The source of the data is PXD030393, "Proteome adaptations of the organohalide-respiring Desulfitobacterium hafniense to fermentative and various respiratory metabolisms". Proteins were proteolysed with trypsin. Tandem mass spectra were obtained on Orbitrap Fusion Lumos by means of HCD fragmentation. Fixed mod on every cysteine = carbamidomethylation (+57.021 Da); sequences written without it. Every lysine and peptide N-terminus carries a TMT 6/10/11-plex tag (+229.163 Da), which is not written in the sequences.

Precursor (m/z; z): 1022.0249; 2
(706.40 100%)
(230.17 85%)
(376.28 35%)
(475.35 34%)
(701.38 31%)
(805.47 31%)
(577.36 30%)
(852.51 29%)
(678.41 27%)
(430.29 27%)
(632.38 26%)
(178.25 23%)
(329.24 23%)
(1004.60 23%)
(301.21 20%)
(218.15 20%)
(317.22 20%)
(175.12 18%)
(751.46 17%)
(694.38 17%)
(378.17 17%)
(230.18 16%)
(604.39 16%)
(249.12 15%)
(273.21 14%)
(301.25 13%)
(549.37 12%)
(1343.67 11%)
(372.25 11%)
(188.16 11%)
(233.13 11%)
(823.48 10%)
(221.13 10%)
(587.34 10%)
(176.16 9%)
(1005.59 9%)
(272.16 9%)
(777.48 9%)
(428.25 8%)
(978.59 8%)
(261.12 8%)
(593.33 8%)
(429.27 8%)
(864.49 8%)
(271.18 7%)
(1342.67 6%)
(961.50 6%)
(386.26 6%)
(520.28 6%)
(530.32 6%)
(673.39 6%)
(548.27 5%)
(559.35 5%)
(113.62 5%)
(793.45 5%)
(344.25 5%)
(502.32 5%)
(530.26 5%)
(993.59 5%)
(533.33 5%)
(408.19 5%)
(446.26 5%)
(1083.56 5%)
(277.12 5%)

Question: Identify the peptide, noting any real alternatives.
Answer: AAGTGNPYFSTDTTAALR, probability 99%

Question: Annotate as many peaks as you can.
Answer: 175.12 y(1), 230.17 cleaved tag, 271.18 y(2)-NH3, 273.21 a(1), 301.21 b(1), 344.25 a(2), 372.25 b(2), 429.27 b(3), 502.32 a(4), 530.32 b(4), 587.34 b(5), 632.38 y(6), 673.39 a(6), 701.38 b(6), 961.50 b(8), 1342.67 y(12)

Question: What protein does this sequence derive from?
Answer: Uridylate kinase (pyrH, Q24UF9), residues 132 to 149.

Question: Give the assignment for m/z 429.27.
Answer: What appears at m/z 429.27 is b(3), namely the first 3 residues (AAG), charge 1+.

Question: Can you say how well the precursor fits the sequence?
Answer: The error is +3.9 ppm relative to the theoretical m/z of 1022.0209.